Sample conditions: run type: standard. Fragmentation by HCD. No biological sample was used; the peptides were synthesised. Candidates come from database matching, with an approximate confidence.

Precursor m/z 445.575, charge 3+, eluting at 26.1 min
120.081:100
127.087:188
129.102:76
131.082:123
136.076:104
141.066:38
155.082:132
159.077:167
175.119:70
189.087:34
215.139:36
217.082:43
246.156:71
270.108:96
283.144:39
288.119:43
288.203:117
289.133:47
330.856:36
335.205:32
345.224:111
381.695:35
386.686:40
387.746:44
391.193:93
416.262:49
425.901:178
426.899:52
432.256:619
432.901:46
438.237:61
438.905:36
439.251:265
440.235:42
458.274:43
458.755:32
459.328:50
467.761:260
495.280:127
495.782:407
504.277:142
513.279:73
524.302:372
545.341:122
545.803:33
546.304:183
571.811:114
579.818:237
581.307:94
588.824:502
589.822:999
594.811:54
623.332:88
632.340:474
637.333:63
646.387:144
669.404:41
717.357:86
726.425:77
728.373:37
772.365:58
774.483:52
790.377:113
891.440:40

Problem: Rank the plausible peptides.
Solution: ASELC[+57.0215]KTISVAR, probability 99%

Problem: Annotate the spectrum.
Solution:
432.256,y4
588.824,y10 2+
632.340,y11 2+
524.302,y9 2+
467.761,y8 2+
579.818,y10-H2O 2+
159.077,b2
646.387,y6
131.082,a2
545.341,y5
790.377,b7
345.224,y3
270.108,b3-H2O
623.332,y11-H2O 2+
246.156,y2
175.119,y1
772.365,b7-H2O
774.483,y7
289.133,int C[+57.0215]K
387.746,y7 2+
217.082,int SE
288.119,b3
386.686,b7-H2O 2+
141.066,b2-H2O
215.139,int TI
189.087,int SE-CO
458.755,y8-H2O 2+

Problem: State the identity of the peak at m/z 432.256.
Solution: m/z 432.256: y4, the last 4 residues (SVAR), charge 1+.

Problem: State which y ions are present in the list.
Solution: y1, y2, y3, y4, y5, y6, y7, y8, y9, y10 and y11.

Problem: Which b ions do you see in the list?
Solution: b2, b3 and b7.